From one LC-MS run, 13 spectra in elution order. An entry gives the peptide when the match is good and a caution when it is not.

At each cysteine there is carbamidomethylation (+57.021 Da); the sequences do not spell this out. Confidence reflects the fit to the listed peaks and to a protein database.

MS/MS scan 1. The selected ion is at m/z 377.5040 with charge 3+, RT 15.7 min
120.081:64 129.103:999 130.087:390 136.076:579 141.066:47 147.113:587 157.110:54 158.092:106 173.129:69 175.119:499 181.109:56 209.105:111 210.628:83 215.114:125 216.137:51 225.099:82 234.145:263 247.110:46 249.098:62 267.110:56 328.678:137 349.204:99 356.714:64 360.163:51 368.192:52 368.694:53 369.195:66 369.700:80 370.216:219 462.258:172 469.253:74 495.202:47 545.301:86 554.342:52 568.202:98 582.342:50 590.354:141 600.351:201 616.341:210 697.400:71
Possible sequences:
* GEHEDETVSK (80%)
* other (20%)
Labelled peaks:
  129.10 y1-18
  147.11 y1
  130.09 y1-17
  234.15 y2
  568.20 b5
  545.30 y5-18
  216.14 y2-18

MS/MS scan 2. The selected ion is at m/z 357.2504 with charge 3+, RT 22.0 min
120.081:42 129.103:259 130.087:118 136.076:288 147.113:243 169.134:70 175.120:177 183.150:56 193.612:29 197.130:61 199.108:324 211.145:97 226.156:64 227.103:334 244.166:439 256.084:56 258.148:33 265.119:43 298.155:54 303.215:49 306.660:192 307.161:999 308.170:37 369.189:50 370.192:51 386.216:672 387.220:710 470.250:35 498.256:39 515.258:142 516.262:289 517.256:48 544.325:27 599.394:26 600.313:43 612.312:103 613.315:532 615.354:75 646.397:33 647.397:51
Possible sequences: none found

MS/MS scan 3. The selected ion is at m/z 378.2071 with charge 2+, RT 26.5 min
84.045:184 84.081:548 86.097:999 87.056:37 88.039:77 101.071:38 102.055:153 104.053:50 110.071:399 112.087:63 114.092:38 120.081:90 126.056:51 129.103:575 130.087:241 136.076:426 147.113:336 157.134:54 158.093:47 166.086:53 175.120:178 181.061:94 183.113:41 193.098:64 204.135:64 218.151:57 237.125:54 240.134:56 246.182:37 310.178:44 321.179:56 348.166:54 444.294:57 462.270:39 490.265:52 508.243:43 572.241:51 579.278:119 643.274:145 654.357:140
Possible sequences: unassigned

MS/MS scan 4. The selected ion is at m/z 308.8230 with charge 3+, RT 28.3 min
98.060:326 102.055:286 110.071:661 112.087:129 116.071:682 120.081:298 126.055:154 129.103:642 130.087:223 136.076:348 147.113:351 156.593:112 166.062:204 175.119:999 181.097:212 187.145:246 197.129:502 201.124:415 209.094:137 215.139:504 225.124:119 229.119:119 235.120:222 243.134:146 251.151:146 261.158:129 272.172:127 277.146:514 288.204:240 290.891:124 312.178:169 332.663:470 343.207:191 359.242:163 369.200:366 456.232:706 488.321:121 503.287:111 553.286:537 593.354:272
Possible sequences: unassigned

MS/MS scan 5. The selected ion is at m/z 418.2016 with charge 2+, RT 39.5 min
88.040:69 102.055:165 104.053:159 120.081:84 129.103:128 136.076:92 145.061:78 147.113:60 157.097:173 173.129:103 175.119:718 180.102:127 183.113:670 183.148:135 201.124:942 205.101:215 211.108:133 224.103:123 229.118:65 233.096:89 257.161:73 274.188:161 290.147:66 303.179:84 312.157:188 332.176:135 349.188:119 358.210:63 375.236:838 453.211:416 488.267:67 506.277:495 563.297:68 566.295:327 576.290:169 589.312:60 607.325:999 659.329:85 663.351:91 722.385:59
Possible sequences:
* DGPLYDR (90%)
PTMs: none
Formula: C36H54N10O13
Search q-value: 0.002
Labelled peaks:
  175.12 y1
  453.21 y3
  566.30 y4
  332.18 y5(2+)
  136.08 imm Y
  663.35 y5
  145.06 a2
  88.04 a1
  290.15 y2

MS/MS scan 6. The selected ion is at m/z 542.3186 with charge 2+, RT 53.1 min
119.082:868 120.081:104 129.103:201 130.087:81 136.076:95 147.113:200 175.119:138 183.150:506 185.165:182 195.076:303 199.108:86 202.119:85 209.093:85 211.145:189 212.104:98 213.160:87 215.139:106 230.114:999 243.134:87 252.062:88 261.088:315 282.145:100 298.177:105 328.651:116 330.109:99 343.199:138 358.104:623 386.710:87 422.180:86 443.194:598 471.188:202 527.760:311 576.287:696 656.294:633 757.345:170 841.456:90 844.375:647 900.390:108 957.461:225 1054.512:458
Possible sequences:
* VIVHNFNLK (50%)
* other (50%)
Labelled peaks:
  129.10 y1-18
  147.11 y1
  185.17 a2
  120.08 imm F
  213.16 b2
  386.71 y6(2+)
  130.09 y1-17
Likely also present: TQLEPPISTPHCSR [z=3] - y1 175.12, b2 230.11, b3 343.20, y3 422.18, y5 656.29, y6 757.35, y7 844.38, y8 957.46, y9 1054.51

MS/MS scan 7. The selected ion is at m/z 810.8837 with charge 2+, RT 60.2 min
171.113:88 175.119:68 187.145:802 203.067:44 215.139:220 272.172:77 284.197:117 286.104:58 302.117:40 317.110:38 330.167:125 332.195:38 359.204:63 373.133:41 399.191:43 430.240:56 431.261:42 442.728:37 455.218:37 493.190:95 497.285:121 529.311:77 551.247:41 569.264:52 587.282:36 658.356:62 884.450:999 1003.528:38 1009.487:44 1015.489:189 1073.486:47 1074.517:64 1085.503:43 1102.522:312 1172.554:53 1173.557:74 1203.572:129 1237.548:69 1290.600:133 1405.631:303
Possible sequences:
* TIDSTSMPEEVASPR picked at isotope +1 (90%)
PTMs: none
Formula: C66H110N18O27S
Labelled peaks:
  884.45 y8
  187.15 a2
  1102.52 y10
  1405.63 y13
  215.14 b2
  1015.49 y9
  1290.60 y12
  1203.57 y11
  330.17 b3
  171.11 internal-VA
  272.17 y2
  529.31 y5
  175.12 y1
  359.20 y3
  658.36 y6
  430.24 y4
  203.07 internal-DS
  1085.50 y10-17
  399.19 b4-18
  442.73 y8(2+)

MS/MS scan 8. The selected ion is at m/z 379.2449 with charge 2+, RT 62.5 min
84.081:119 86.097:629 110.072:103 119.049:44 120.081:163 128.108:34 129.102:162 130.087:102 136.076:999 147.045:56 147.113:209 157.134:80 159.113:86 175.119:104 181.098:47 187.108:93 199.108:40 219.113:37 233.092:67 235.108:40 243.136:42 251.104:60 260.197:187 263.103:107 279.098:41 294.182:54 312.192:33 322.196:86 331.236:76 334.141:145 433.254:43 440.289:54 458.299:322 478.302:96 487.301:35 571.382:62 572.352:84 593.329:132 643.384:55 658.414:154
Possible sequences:
* VSIPTIK (90%)
PTMs: none
Formula: C35H64N8O10
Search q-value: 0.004
Labelled peaks:
  86.10 imm L/I
  458.30 y4
  147.11 y1
  260.20 y2
  129.10 y1-18
  658.41 y6
  84.08 imm K-17
  130.09 y1-17
  187.11 b2
  159.11 a2
  571.38 y5
  294.18 internal-IPT-18
  440.29 y4-18
  312.19 internal-IPT

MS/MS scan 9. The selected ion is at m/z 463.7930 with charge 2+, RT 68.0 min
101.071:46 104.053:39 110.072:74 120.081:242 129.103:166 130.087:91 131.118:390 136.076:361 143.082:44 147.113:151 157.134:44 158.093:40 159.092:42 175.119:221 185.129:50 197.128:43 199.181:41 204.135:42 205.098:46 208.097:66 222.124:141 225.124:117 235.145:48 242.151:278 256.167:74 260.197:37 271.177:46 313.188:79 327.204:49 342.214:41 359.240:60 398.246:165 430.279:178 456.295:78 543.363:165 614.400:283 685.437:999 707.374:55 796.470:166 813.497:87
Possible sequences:
* LQAALAALR (99%)
PTMs: none
Formula: C41H75N13O11
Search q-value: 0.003
Labelled peaks:
  685.44 y7
  614.40 y6
  242.15 b2
  175.12 y1
  430.28 y4
  796.47 y8-17
  543.36 y5
  225.12 b2-17
  813.50 y8
  313.19 b3
  256.17 internal-AAL
  359.24 y3
  185.13 internal-AL
  327.20 internal-AALA
  101.07 imm Q
  271.18 y2-17
  143.08 internal-AA
  157.13 internal-AL-28
  342.21 y3-17
  158.09 y1-17

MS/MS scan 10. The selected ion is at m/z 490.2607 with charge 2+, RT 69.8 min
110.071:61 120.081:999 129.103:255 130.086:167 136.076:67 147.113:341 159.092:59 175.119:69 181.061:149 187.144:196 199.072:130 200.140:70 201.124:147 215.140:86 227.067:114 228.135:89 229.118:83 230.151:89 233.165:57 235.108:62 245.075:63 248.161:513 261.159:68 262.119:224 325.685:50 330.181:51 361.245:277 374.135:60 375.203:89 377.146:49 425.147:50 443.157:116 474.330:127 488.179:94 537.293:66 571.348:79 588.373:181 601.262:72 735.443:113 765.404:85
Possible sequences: unidentified

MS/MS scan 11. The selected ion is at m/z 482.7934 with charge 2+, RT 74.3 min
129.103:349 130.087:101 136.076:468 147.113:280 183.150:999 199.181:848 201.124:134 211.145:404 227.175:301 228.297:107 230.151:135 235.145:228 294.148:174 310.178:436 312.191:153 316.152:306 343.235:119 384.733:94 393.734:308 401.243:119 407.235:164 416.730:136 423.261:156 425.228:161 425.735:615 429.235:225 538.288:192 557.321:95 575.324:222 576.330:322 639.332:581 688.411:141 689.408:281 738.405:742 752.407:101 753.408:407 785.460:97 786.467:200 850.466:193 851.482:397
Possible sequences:
* ILVTDIYK (90%)
PTMs: none
Formula: C46H77N9O13
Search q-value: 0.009
Labelled peaks:
  199.18 a2
  738.41 y6
  639.33 y5
  136.08 imm Y
  310.18 y2
  851.48 y7
  129.10 y1-18
  316.15 internal-VTD
  227.18 b2
  147.11 y1
  429.24 internal-LVTD
  538.29 y4
  423.26 y3
  130.09 y1-17

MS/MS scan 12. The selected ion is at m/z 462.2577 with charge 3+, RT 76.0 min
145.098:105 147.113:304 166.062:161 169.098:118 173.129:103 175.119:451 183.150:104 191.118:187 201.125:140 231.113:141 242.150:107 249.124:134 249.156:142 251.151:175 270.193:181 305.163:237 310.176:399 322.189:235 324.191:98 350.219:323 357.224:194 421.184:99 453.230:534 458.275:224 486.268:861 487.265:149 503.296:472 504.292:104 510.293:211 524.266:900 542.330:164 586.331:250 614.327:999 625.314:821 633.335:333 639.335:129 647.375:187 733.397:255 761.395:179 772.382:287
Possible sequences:
* VIHPADLESLYK (80%)
* other (20%)
Labelled peaks:
  310.18 y2
  633.34 b6
  350.22 b3
  147.11 y1
  510.29 y4
  639.34 y5
Likely also present: RISEQFTAMFR [z=3] - y1 175.12, b2 270.19, y2 322.19, b3 357.22, y3 453.23, b4 486.27, y4 524.27, b5 614.33, y5 625.31, b6 761.40, y6 772.38

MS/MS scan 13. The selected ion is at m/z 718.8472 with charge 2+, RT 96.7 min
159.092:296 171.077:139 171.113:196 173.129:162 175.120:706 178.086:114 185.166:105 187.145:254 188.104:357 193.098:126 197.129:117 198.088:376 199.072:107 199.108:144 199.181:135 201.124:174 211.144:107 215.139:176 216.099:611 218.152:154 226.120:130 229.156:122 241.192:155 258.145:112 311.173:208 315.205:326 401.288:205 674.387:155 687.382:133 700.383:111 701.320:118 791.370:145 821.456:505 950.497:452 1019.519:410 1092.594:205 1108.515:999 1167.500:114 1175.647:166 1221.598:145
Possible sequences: unidentified

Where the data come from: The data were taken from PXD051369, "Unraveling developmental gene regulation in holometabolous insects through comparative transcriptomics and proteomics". Species of origin: Bombyx mori. The sample: material: whole animal; time: pupa, day 3 post-pupation; stage: pupa. Digestion: trypsin. Acquisition details: instrument Orbitrap Exploris 480, fragmentation HCD.